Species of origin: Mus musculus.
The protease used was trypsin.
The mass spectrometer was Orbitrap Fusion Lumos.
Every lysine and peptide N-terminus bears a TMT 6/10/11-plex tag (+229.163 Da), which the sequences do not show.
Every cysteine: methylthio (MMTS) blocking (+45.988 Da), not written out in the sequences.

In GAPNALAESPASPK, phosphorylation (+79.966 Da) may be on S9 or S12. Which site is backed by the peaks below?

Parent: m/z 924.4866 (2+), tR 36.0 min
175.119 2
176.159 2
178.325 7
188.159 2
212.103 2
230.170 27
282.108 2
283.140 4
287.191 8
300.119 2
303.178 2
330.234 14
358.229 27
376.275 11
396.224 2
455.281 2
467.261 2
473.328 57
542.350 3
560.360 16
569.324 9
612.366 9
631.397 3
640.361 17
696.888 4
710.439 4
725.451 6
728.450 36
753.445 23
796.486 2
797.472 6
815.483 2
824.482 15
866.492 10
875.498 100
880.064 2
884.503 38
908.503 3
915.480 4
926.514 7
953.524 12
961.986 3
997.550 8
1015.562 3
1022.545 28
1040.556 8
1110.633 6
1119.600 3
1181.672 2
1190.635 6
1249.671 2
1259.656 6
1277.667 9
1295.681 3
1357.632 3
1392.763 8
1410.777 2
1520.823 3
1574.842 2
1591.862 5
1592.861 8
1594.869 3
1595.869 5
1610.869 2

y3 at 560.360, y4 at 631.397 and y5 at 728.450 can be explained by S9 but not by S12. So it is S9: GAPNALAES(+79.97)PASPK.

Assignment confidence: almost certain, 99%
Peak identities:
* 376.28 = y1
* 473.33 = y2
* 560.36 = y3
* 631.40 = y4
* 728.45 = y5
* 287.19 = b1
* 358.23 = b2
* 455.28 = b3
* 569.32 = b4
* 640.36 = b5
* 753.45 = b6
* 824.48 = b7
* 953.52 = b8
* 542.35 = y3-H2O
* 710.44 = y5-H2O
* 797.47 = y6-H3PO4
* 926.51 = y7-H3PO4
* 997.55 = y8-H3PO4
* 1110.63 = y9-H3PO4
* 1181.67 = y10-H3PO4
* 1392.76 = y12-H3PO4
* 696.89 = y12-H3PO4^2
* 1022.55 = b9-H3PO4
* 1119.60 = b10-H3PO4
* 1190.64 = b11-H3PO4
* 1277.67 = b12-H3PO4
* 1357.63 = b12-H2O
* 330.23 = a2
* 612.37 = a5
* 725.45 = a6
* 796.49 = a7
* 875.50 = precursor-H3PO4^2
* 915.48 = precursor-H2O^2
* 212.10 = int PN
* 283.14 = int APN
* 396.22 = int PNAL
* 467.26 = int PNALA
* 230.17 = tag ion